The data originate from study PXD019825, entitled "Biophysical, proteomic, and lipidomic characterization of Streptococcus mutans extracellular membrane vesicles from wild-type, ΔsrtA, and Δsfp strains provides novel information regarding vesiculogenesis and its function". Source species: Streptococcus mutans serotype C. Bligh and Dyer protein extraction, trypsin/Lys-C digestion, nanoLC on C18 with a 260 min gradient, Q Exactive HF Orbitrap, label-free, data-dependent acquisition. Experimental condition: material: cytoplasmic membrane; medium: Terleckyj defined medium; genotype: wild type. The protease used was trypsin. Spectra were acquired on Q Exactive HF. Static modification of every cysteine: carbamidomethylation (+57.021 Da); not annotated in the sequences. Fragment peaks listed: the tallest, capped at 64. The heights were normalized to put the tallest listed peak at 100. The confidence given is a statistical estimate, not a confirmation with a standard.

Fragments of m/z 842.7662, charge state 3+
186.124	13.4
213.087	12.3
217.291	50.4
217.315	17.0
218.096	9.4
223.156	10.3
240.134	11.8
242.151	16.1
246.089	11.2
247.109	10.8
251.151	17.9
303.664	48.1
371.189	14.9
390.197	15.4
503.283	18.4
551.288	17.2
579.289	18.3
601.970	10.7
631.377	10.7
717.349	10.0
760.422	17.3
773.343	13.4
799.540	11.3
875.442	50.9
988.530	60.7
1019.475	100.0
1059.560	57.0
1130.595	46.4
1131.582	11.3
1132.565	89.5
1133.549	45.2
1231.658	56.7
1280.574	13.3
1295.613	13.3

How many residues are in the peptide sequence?
Peptide length = 22 residues.

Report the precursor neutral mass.
Subtract 1.00728 from the m/z and multiply the result by 3: 2525.277 Da.

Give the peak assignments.
390.197 y(3) +NEK, 503.283 y(4) +L, 631.377 y(5) +K, 760.422 y(6) +E, 875.442 y(7) +D, 988.530 y(8) +L, 1059.560 y(9) +A, 1130.595 y(10) +A, 1231.658 y(11) +T, 242.151 b(2) +LQ, 371.189 b(3) +E, 579.289 b(5) +AH, 1019.475 b(9), 1132.565 b(10) +I, 1295.613 b(11) +Y, 773.343 b(7)-18, 213.087 PD internal, 717.349 PDIDIY internal

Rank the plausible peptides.
LQEAHPDIDIYTAALDEKLNEK
How sure: confident, 99%